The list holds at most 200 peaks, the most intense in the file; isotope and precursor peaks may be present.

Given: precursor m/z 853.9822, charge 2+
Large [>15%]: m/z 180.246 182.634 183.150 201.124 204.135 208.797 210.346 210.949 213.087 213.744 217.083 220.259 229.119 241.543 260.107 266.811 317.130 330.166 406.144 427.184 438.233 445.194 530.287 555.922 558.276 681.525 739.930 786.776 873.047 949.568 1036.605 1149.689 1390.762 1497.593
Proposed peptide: DITDLLSIIDKYIGK, 99%
Calculated monoisotopic mass: 1705.9502 Da
Error: -0.2 ppm
Cleavages seen: 7 of 14
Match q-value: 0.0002
Protein match: Midasin (MDN1, Q12019)
Location: 907-921
Protein's organism: Saccharomyces cerevisiae
Order taken from the database: D1-I2, I8-I13, G14-K15
Fragment annotation: 201.124 is a2, 1036.605 is y9, 229.119 is b2, 1149.689 is y10, 330.166 is b3, 445.194 is b4, 739.930 is y13++, 204.135 is y2, 217.083 is TD internal, 949.568 is y8, 427.184 is b4-H2O, 558.276 is b5, 530.287 is a5

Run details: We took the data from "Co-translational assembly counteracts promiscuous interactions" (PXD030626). The sample was obtained from Saccharomyces cerevisiae. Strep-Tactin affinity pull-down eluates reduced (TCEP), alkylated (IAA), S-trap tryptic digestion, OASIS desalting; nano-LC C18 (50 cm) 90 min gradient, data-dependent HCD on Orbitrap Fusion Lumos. Sample conditions: material: affinity pull-down eluate. Digestion protease: trypsin. Spectra were acquired on Orbitrap Fusion Lumos. Peaks come from MaxQuant's processed lists, in which most multiply charged fragments are given as 1+.